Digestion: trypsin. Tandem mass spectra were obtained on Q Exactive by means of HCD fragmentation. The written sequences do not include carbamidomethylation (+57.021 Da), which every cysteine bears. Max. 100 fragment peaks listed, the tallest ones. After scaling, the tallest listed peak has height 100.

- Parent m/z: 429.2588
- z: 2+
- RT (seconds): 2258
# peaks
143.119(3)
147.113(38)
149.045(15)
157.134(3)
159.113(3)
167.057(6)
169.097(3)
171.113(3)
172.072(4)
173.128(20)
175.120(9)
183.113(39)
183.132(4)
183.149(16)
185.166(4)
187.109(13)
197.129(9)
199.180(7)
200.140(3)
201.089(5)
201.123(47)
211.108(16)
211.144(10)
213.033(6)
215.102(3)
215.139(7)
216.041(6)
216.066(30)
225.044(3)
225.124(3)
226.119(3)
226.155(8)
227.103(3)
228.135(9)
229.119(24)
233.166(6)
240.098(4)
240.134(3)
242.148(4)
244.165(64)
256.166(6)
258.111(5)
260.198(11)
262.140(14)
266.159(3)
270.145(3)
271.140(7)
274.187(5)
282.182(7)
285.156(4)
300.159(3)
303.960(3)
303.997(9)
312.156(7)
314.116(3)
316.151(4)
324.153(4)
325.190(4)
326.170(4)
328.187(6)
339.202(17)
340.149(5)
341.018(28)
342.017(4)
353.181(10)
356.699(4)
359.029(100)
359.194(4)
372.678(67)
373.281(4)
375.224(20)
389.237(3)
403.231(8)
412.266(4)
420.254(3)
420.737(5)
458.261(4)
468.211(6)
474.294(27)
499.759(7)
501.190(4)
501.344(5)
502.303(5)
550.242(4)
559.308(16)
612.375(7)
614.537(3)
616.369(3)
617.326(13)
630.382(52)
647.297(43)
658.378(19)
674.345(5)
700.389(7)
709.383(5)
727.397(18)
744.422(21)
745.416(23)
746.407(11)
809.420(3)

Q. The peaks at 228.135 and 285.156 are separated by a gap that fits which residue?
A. Taking the difference yields 57.021, in agreement with glycine (G), residue mass 57.021.

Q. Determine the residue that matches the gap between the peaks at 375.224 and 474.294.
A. A difference of 99.070 is observed; it matches valine (V), residue mass 99.068.

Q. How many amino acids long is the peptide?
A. It has 8 residues.

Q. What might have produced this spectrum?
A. {"LNGVVLDK": 0.99}

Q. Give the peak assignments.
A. 147.113 (y1), 200.140 (a2), 211.108 (b2-NH3), 228.135 (b2), 256.166 (internal-GVV), 262.140 (y2), 271.140 (internal-NGV), 285.156 (b3), 328.187 (internal-VLD), 375.224 (y3), 420.254 (precursor-H2O++), 474.294 (y4), 612.375 (y6-H2O), 630.382 (y6), 727.397 (y7-NH3), 744.422 (y7)

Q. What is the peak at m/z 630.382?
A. m/z 630.382: y6, the last 6 residues (GVVLDK), charge 1+.